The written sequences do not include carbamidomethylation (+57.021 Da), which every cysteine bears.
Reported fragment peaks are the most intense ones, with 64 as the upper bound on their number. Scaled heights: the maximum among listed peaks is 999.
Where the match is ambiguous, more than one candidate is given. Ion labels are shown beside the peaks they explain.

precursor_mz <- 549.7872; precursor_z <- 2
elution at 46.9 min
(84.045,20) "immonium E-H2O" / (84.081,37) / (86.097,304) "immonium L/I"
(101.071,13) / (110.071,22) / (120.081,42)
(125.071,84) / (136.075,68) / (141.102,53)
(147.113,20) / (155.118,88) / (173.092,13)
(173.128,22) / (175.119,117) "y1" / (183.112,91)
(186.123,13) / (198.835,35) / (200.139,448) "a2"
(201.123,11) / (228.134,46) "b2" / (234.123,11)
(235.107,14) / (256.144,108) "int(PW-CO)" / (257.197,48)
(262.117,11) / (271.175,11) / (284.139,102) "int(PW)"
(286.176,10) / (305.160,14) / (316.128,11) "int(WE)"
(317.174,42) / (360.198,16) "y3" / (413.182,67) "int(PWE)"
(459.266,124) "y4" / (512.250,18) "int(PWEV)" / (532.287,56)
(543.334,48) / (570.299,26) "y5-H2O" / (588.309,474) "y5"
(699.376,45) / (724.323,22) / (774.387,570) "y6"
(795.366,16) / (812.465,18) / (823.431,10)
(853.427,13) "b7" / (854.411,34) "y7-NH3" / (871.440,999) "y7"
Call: NIPWEVNAR (prob. 99%)
Modified residues: none
Chemical formula: C49H75N15O14
Share of listed intensity explained: 78%
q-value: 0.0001
Protein match: Putative nadh-ubiquinone oxidoreductase 42 kD subunit (G4VN60)
Location: 241-249
Neutral mass: 1097.560 Da
Residues whose order the peaks leave open: N1-I2

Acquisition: This one is from Schistosoma mansoni. Reanalysis of shotgun proteomics data from dissected esophageal fragments of adult Schistosoma mansoni worms, aimed at characterising esophageal gland proteins (such as MEG proteins) as potential vaccine antigens. The original design compared esophageal fragments with the posterior male body as a reference proteome. The sample: material: esophageal fragment of adult worm; time: adult, 45 days after mouse infection. Protease used: trypsin. Tandem mass spectra were obtained on Q Exactive HF.